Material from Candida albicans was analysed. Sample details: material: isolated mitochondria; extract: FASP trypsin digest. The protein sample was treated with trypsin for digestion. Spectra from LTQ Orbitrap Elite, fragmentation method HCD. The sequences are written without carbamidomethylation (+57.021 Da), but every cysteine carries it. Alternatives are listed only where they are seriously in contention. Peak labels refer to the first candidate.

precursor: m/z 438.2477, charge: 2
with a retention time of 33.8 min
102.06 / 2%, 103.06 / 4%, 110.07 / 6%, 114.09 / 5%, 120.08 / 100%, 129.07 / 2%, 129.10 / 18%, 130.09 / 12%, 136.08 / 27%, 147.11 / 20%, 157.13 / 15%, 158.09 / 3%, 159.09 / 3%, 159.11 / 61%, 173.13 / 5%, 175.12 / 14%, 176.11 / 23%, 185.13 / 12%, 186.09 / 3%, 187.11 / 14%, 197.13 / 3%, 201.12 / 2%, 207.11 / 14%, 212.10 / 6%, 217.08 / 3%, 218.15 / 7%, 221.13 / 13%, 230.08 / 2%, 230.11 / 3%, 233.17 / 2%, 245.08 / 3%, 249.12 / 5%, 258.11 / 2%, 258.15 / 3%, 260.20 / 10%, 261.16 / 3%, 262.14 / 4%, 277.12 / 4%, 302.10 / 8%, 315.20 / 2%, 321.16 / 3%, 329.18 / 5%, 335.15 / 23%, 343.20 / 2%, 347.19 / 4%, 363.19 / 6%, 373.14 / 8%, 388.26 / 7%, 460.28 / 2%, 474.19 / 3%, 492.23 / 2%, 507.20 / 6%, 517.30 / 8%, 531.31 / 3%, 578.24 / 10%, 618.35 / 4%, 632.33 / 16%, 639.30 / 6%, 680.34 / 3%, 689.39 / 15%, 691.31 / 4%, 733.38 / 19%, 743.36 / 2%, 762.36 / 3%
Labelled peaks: 147.11 is y1 | 218.15 is y2 | 347.19 is y3 | 460.28 is y4 | 618.35 is y6 | 689.39 is y7 | 187.11 is b2 | 258.15 is b3 | 129.10 is y1-H2O | 130.09 is y1-NH3 | 201.12 is y2-NH3 | 329.18 is y3-H2O | 159.11 is a2 | 212.10 is internal ASA-H2O | 230.11 is internal ASA | 343.20 is internal ASAI | 102.06 is immonium E
First choice: SVASAIEAK
Certainty: near certain
Molecular formula: C37H66N10O14 | Precursor mass error: +5.5 ppm | Share of listed intensity explained: 29% | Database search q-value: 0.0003 | Neutral mass: 874.481 Da | Stretches of unproven order: S1-V2, S4-A5